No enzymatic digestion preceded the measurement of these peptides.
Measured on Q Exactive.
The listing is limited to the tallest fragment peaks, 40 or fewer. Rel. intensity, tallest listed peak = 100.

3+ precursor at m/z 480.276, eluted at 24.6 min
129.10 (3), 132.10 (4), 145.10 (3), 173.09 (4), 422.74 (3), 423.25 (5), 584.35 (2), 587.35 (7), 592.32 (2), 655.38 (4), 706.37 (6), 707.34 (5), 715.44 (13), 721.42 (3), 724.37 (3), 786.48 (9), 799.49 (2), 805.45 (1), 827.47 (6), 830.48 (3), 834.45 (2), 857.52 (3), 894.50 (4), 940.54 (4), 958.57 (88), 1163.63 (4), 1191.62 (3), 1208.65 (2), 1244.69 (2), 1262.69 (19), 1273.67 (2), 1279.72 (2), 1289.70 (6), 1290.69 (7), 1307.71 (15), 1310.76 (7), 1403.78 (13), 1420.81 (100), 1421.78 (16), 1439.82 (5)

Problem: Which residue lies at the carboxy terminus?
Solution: The residue is leucine or isoleucine (L/I).

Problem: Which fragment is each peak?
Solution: y1 at 132.10 | y5 at 587.35 | y6 at 715.44 | y7 at 830.48 | y11 at 1310.76 | b6 at 724.37 | b10 at 1208.65 | b11 at 1307.71 | b5-NH3 at 592.32 | b6-H2O at 706.37 | b6-NH3 at 707.34 | b7-H2O at 834.45 | b10-NH3 at 1191.62 | b11-H2O at 1289.70 | b11-NH3 at 1290.69 | a11 at 1279.72

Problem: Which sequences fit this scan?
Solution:
1. QPRNLDKERAVL 0.99

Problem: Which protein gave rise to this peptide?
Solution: Inactive histone-lysine N-methyltransferase 2E (KMT2E, Q8IZD2), residues 164 to 175.